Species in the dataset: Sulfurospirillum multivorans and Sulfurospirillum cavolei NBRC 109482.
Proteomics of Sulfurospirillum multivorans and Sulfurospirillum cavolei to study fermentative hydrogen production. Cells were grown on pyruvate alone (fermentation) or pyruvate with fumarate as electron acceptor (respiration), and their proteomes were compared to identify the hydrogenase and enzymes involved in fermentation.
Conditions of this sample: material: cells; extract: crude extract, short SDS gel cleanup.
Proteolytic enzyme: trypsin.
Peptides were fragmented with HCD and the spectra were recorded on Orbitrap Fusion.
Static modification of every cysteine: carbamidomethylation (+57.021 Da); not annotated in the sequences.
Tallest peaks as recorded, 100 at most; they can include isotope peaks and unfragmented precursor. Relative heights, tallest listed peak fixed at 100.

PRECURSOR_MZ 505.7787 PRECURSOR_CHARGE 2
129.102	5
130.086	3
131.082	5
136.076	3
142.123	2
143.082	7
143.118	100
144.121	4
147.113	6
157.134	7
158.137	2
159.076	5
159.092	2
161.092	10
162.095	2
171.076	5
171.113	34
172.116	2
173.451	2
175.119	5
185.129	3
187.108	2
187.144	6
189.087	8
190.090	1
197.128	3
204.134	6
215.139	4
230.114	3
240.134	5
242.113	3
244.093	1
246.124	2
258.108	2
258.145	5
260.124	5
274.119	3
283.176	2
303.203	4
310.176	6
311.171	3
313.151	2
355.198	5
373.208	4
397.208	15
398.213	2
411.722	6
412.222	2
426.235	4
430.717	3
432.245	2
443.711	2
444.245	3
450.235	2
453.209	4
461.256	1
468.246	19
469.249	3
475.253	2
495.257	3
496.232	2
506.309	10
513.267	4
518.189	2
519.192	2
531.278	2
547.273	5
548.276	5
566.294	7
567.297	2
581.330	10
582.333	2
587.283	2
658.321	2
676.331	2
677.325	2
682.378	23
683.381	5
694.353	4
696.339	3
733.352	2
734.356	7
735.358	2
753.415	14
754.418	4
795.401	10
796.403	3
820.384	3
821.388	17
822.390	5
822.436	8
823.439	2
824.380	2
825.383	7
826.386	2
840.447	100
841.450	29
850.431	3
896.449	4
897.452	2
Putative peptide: AVSATIASYK (0.99)
Chemical formula: C45H75N11O15 | Precursor mass error: -1.5 ppm | Bonds covered: 8 of 9 | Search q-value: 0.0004 | Protein: Cytochrome c-like protein (SMUL_2501, A0AA86AN09) | Protein positions: 146-155 | Protein's organism: Sulfurospirillum multivorans | Observed mass: 1009.543 Da | Order taken from the database: A1-V2
Fragment matches: y1-H2O at 129.10; y1-NH3 at 130.09; SA-CO internal at 131.08; imm(Y) at 136.08; a2 at 143.12; a2 13C at 144.12; y1 at 147.11; IA-CO internal at 157.13; IA-CO internal 13C at 158.14; SA internal at 159.08; b2 at 171.11; b2 13C at 172.12; IA internal at 185.13; VS internal at 187.11; TI-CO internal at 187.14; TI-H2O internal at 197.13; TI internal at 215.14; b3-H2O at 240.13; SAT-H2O internal at 242.11; b3 at 258.15; SAT internal at 260.12; y2 at 310.18; b4-H2O at 311.17; SATI internal at 373.21; y3 at 397.21; y3 13C at 398.21; y8-H2O++ at 411.72; y8-H2O++ 13C at 412.22; y4-H2O at 450.24; y9-H2O++ at 461.26; y4 at 468.25; y4 13C at 469.25; y5 at 581.33; y5 13C at 582.33; y6 at 682.38; y6 13C at 683.38; y7 at 753.42; y7 13C at 754.42; y8-H2O at 822.44; y8-H2O 13C at 823.44; y8 at 840.45; y8 13C at 841.45
Probably mixed in: STSWDEVGK (2+), giving b2 at 189.09; y2 at 204.13; y3 at 303.20; y4 at 432.25; y5 at 547.27; y6 at 733.35; y7 at 820.38